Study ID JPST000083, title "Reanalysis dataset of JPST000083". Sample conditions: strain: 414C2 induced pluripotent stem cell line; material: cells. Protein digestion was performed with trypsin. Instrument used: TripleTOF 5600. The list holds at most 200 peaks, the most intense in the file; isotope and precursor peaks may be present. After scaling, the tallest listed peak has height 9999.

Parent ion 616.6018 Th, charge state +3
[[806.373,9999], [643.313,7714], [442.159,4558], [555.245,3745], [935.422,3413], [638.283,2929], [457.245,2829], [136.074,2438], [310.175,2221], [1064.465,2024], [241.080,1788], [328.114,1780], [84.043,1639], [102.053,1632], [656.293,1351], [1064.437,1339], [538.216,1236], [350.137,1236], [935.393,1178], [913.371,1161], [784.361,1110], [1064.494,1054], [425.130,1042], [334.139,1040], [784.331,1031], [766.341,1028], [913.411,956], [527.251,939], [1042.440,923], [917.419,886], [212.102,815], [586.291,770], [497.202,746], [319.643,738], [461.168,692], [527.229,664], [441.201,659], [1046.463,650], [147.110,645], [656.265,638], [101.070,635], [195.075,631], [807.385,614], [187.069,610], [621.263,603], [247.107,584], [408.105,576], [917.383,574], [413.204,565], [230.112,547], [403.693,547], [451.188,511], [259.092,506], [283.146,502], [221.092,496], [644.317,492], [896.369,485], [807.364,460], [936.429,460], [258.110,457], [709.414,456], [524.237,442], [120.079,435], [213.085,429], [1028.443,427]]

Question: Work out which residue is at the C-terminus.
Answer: K, that is, lysine.

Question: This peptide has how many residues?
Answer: The peptide has 15 residues.

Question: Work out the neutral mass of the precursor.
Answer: A neutral mass of 1846.784 Da follows from (m/z − 1.00728) × 3.

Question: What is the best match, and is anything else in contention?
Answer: NPDDITQEEYGEFYK (prob. 98%)

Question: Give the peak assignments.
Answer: immonium F 120.079; immonium Y 136.074; b(2)-NH3 195.075; b(2) 212.102; int(YG) 221.092; int(QE) 258.110; int(EE) 259.092; y(2) 310.175; int(PDD) 328.114; int(EYG) 350.137; y(6) 2+ 403.693; b(4)-NH3 425.130; int(PDDI) 441.201; b(4) 442.159; y(3) 457.245; int(YGEF) 497.202; a(5) 527.251; b(5)-NH3 538.216; b(5) 555.245; y(4) 586.291; b(6)-H2O 638.283; y(5) 643.313; y(5) iso1 644.317; b(6) 656.293; b(7)-H2O 766.341; b(7) 784.361; y(6) 806.373; b(8)-NH3 896.369; y(7)-H2O 917.419; y(7) 935.422; y(7) iso1 936.429; b(9) 1042.440; y(8)-H2O 1046.463; y(8) 1064.465

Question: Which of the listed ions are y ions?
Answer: y2, y3, y4, y5, y6, y7 and y8.

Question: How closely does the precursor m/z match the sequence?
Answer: Since the calculated m/z is 616.6039, the error works out to -3.3 ppm.